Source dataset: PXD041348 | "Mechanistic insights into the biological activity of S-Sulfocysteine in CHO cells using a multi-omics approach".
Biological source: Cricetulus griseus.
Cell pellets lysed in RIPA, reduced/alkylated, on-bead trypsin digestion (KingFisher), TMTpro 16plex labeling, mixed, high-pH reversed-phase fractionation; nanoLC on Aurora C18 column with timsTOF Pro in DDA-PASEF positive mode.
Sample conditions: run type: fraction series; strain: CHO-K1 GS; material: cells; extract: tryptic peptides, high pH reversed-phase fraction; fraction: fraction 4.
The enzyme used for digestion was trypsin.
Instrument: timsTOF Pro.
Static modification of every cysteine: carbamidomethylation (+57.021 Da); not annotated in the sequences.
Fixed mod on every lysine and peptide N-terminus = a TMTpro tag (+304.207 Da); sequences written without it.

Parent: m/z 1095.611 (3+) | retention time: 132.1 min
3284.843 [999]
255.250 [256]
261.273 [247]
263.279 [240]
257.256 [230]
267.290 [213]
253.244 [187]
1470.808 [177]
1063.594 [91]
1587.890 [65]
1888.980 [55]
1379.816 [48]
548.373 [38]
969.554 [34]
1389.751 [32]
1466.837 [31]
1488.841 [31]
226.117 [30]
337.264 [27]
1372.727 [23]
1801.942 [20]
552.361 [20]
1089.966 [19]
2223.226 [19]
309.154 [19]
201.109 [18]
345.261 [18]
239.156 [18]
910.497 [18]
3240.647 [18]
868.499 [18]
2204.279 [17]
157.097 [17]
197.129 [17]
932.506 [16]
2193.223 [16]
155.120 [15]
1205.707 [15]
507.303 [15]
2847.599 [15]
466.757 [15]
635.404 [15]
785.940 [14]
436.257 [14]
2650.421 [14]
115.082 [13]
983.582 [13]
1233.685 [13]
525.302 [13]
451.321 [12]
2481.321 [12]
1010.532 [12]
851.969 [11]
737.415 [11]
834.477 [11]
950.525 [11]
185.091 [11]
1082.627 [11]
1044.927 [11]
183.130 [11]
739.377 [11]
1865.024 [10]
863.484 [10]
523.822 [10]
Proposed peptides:
1) MPSFGVSAPGKPTVDASLEVASPK (90%)
Formula: C129[13C]21H245N29[15N]6O43S; Calculated monoisotopic mass: 3283.8308 Da; Bonds covered: 8 of 23; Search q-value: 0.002; Measured neutral mass: 3283.811 Da; Stretches of unproven order: P2-S7, P9-K11, P12-D15, A16-A21
Assigned peaks: parent (3284.84), y2 (548.37), y16 (2204.28), y9 (1205.71), y3 (635.40), b1 (436.26), b21 (2650.42), y1 (451.32), b7 (1010.53), b11++ (834.48)